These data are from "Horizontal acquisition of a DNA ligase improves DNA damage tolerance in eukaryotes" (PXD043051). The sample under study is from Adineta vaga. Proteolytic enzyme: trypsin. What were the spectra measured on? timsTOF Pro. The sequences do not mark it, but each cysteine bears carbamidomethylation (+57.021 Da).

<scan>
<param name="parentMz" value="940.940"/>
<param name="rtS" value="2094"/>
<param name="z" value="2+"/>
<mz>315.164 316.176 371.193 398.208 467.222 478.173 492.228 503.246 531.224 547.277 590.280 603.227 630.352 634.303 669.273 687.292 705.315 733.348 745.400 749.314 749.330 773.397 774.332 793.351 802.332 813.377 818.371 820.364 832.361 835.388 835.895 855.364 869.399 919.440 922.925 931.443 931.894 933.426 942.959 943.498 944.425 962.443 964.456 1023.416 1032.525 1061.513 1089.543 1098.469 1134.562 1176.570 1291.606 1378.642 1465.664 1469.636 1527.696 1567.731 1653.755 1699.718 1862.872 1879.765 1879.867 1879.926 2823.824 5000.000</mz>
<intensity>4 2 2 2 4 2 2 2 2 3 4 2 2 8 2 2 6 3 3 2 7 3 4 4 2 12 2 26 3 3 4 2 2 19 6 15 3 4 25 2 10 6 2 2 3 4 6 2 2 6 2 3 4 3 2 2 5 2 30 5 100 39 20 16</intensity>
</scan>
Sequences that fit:
* LNSTSSDSGIVADSDVDAK	0.99
Mods: none
Chemical formula: C75H125N21O35
Calculated mass: 1879.8647 Da
Explained intensity: 29%
Bonds covered: 13 of 18
Precursor neutral mass: 1879.865 Da
Explained peaks:
ion	m/z
b3	315.164
b4-18	398.208
b5	503.246
y5	547.277
b6	590.280
y6	634.303
b7-18	687.292
b7	705.315
y15^2	733.348
y7	749.330
b8-18	774.332
y17-18^2	818.371
y8	820.364
y9	919.440
b10-18	944.425
b10	962.443
y10	1032.525
b11	1061.513
y11	1089.543
y12	1176.570
y13	1291.606
y14	1378.642
y15	1465.664
y17	1653.755